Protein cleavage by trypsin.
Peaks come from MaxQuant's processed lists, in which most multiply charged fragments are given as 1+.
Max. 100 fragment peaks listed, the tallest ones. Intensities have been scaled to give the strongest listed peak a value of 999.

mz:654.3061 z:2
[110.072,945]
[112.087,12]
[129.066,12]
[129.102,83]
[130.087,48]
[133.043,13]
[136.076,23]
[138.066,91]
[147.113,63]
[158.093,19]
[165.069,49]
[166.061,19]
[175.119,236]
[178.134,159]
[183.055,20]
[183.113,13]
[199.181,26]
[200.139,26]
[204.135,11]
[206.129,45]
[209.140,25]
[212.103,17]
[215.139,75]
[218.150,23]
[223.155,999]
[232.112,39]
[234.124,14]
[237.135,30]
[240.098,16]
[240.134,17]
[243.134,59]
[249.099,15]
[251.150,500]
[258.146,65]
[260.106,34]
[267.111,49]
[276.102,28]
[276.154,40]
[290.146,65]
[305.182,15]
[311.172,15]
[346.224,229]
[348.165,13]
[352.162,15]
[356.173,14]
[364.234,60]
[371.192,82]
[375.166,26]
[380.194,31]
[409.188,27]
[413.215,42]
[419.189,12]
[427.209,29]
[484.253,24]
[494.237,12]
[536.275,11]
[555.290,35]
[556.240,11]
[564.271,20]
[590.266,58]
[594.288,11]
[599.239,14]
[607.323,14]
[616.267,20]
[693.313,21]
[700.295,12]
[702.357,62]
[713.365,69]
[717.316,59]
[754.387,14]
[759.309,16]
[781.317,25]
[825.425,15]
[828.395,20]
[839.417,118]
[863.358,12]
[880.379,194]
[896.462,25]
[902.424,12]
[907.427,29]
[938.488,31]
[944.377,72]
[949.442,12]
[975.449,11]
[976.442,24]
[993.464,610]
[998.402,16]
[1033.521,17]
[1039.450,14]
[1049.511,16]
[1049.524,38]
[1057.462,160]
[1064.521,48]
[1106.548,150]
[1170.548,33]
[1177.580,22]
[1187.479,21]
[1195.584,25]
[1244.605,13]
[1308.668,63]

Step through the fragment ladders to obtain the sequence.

Converting the precursor at m/z 654.3061 (2+) to neutral mass gives 1306.598 Da.

y series, read from the C-terminus, starting from water plus a proton (19.018):
y1 175.119: +156.101 = R
y2 290.146: +115.027 = D
y3 419.189: +129.043 = E
y(n) 781.317: +362.128 = residues not identified by this step
y(n) 944.377: +163.060 = Y
y(n) 1057.462: +113.085 = L/I
y(n) 1170.548: +113.086 = L/I
Beyond the last y ion, up to the whole peptide (MH+): 137.06 = H

b-ion series, N-terminus onward, starting at 1.007 (a proton):
b2 251.150: +250.143 = tentatively H + L/I, order unknown
b3 364.234: +113.084 = L/I

Putting the steps together: HLLY<362.128>EDR. This is not a full sequence. Each L may be isoleucine.

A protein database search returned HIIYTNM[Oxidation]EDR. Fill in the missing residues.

362.128: TNM[Oxidation], 362.126 by calculation
Total: 1306.598 Da calculated, 1306.598 Da from the precursor.

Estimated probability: 99%
Marked peaks:
- 110.072: imm. H
- 112.087: imm. R-17
- 136.076: imm. Y
- 158.093: y1-17
- 175.119: y1
- 223.155: a2
- 251.150: b2
- 290.146: y2
- 346.224: b3-18
- 364.234: b3
- 419.189: y3
- 616.267: y5-64
- 717.316: y6-64
- 781.317: y6
- 825.425: b7-64
- 880.379: y7-64
- 944.377: y7
- 993.464: y8-64
- 1039.450: y8-18
- 1057.462: y8
- 1106.548: y9-64
- 1170.548: y9